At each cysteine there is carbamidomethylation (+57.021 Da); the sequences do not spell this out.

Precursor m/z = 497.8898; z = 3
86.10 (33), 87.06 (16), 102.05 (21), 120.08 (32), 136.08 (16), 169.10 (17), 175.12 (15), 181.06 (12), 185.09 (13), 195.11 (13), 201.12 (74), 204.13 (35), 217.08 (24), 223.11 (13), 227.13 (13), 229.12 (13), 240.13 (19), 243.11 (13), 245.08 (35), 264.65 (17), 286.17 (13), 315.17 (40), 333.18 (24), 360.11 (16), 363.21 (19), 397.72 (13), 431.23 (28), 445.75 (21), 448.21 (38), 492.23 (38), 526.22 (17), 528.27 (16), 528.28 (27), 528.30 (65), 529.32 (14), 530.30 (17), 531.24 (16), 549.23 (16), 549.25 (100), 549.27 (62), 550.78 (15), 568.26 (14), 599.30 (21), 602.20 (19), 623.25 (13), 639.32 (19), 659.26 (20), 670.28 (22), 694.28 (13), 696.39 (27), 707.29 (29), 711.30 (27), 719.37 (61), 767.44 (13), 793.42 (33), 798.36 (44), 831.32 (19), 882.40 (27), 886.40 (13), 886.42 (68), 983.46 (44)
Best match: DLDEDANGITDEGK (99%)
Matched intensity: 36%; Bond coverage: 7 of 13; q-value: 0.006; Protein: Deoxynucleotidyltransferase terminal-interacting protein 2 (DNTTIP2, Q5QJE6); Protein positions: 298-311; Taxon: Homo sapiens
Annotation:
m/z 86.10: L/I immonium
m/z 102.05: E immonium
m/z 201.12: a2
m/z 204.13: y2
m/z 229.12: b2
m/z 243.11: internal ANG
m/z 315.17: y3-H2O
m/z 333.18: y3
m/z 360.11: internal DED
m/z 448.21: y4
m/z 531.24: y5-H2O
m/z 549.25: y5
m/z 659.26: b6
m/z 719.37: y7
m/z 886.42: y9-H2O

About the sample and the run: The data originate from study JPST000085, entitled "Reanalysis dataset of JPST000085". This sample is of Homo sapiens origin. Deep single-shot proteome profiling of a human induced pluripotent stem cell line using a two-meter monolithic silica C18 capillary column without prefractionation. There are no experimental groups; runs appear to be repeated analyses of three samples. Sample conditions: strain: 585A1 induced pluripotent stem cell line; material: cells. Digestion: trypsin. The mass spectrometer was TripleTOF 5600.